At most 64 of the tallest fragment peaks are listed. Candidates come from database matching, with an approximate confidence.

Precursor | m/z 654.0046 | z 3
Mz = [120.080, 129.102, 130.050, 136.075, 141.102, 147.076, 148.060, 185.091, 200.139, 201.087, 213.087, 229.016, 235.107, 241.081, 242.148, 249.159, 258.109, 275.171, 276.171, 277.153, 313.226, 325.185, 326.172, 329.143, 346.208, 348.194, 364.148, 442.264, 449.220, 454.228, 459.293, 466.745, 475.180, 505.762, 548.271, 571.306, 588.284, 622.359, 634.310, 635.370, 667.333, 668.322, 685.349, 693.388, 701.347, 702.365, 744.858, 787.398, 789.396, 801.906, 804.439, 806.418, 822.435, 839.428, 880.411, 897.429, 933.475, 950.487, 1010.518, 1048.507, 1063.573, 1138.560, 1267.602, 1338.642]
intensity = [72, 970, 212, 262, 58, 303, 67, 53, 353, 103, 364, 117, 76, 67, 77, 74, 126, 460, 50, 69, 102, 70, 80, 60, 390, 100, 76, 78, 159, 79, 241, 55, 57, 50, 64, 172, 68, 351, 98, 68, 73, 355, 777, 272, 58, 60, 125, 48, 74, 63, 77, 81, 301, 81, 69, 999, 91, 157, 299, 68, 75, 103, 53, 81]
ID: KLAEENPDLQEAYIAKQ
P(correct): 99%
Mods: none; Elemental formula: C86H138N22O30; Theoretical neutral mass: 1958.9949 Da; Matched intensity: 77%; Cleavages seen: 13 of 16; Protein match: Ganglioside-induced differentiation-associated protein 1 (GDAP1, Q8TB36); Protein's organism: Homo sapiens; Observed mass: 1958.992 Da
Ions assigned:
897.43 b(8)
685.35 b(6)
275.17 y(2)
346.21 y(3)
213.09 internal-PD
668.32 b(6)-17
200.14 internal-AK
622.36 y(5)
147.08 y(1)
822.44 y(7)
1010.52 b(9)
693.39 y(6)
136.08 imm Y
459.29 y(4)
130.05 y(1)-17
571.31 b(5)
449.22 b(8)(2+)
950.49 y(8)
258.11 internal-QE
201.09 internal-AE
1138.56 b(10)
313.23 b(3)
348.19 internal-AYI
634.31 b(11)(2+)
933.48 y(8)-17
1338.64 b(12)
326.17 internal-PDL
454.23 internal-PDLQ
442.26 b(4)
242.15 internal-LQ
804.44 y(7)-18
235.11 internal-AY
364.15 internal-EAY
1063.57 y(9)
667.33 b(6)-18
880.41 b(8)-17
277.15 b(5)-18(2+)
329.14 internal-QEA
466.75 y(8)-18(2+)
1267.60 b(11)
185.09 internal-PD-28
505.76 b(9)(2+)

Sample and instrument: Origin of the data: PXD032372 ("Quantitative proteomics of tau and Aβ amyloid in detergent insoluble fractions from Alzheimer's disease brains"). The biological material was derived from Homo sapiens. Conditions of this sample: material: frontal cortex; clinical group: Alzheimer's disease. Proteins were subjected to digestion with Lys-N. The instrument in this experiment was Orbitrap Eclipse; ions were fragmented by HCD.